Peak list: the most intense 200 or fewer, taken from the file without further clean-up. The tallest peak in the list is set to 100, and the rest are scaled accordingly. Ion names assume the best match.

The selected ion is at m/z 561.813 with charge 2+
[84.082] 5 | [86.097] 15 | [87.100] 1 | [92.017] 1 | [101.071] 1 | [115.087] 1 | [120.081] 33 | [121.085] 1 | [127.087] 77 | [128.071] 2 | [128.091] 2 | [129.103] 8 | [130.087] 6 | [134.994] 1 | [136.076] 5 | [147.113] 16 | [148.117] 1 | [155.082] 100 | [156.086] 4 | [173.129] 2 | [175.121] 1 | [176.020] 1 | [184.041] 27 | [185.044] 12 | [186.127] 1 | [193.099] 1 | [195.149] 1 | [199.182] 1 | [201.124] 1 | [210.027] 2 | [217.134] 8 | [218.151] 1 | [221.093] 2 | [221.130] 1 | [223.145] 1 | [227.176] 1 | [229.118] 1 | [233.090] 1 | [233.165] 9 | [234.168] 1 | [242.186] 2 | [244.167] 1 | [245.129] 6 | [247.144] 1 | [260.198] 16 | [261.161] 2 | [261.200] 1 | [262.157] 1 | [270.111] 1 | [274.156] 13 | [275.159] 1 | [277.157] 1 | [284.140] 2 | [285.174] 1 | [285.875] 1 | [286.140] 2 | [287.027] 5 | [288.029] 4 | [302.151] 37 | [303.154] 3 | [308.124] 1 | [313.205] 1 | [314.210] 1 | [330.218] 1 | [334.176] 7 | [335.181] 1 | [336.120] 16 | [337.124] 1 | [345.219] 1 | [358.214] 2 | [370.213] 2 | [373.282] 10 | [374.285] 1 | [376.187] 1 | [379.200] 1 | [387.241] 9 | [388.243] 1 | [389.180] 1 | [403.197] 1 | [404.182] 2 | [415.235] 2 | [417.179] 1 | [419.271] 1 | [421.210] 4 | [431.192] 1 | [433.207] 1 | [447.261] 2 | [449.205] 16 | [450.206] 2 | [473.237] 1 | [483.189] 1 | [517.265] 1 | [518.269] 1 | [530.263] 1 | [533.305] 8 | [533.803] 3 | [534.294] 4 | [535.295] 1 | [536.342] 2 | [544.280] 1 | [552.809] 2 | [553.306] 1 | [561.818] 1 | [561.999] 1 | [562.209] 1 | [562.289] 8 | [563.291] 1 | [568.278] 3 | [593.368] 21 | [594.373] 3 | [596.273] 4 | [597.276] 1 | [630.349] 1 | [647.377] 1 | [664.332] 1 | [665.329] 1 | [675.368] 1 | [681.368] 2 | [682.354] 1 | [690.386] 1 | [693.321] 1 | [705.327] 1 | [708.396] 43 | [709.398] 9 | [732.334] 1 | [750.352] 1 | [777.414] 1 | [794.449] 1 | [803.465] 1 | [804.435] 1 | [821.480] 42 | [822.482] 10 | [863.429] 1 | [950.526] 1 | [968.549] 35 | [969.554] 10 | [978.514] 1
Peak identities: 147.113 (y1), 260.198 (y2), 373.282 (y3), 536.342 (y4), 593.368 (y5), 708.396 (y6), 821.480 (y7), 968.549 (y8), 533.305 (y9 2+), 155.082 (b2), 302.151 (b3), 415.235 (b4), 530.263 (b5), 750.352 (b7), 863.429 (b8), 129.103 (y1-H2O), 130.087 (y1-NH3), 242.186 (y2-H2O), 690.386 (y6-H2O), 803.465 (y7-H2O), 284.140 (b3-H2O), 732.334 (b7-H2O), 127.087 (a2), 274.156 (a3), 387.241 (a4), 552.809 (precursor-H2O 2+), 561.818 (precursor 2+), 193.099 (int(GY-CO)), 199.182 (int(LL-CO)), 201.124 (int(ID-CO)), 217.134 (int(PF-CO)), 221.093 (int(GY)), 227.176 (int(LL)), 229.118 (int(ID)), 233.165 (int(FI-CO)), 245.129 (int(PF)), 261.161 (int(FI)), 277.157 (int(YL)), 286.140 (int(IDG)), 334.176 (int(GYL)), 336.120 (int(DGY)), 358.214 (int(PFI)), 376.187 (int(FID)), 433.207 (int(FIDG)), 447.261 (int(GYLL)), 449.205 (int(IDGY)), 84.082 (immonium K-NH3), 86.097 (immonium L/I), 120.081 (immonium F), 136.076 (immonium Y), 87.100 (immonium L/I iso1), 121.085 (immonium F iso1), 128.091 (a2 iso1), 148.117 (y1 iso1), 156.086 (b2 iso1), 234.168 (int(FI-CO) iso1), 261.200 (y2 iso1), 275.159 (a3 iso1), 303.154 (b3 iso1), 335.181 (int(GYL) iso1), 337.124 (int(DGY) iso1), 374.285 (y3 iso1), 388.243 (a4 iso1), 450.206 (int(IDGY) iso1), 533.803 (y9 2+ iso1), 553.306 (precursor-H2O 2+ iso1), 594.373 (y5 iso1), 709.398 (y6 iso1), 822.482 (y7 iso1), 969.554 (y8 iso1)
Best candidate: GPFIDGYLLK
Assignment confidence: 99%
Alternative assignments: none found
Modifications: none; Formula: C55H83N11O14; Explained intensity: 85%; Bonds covered: 9 of 9; Measured neutral mass: 1121.611 Da; Order not shown by the fragments: none

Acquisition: Peptides were generated by digestion with trypsin. The data come from Q Exactive.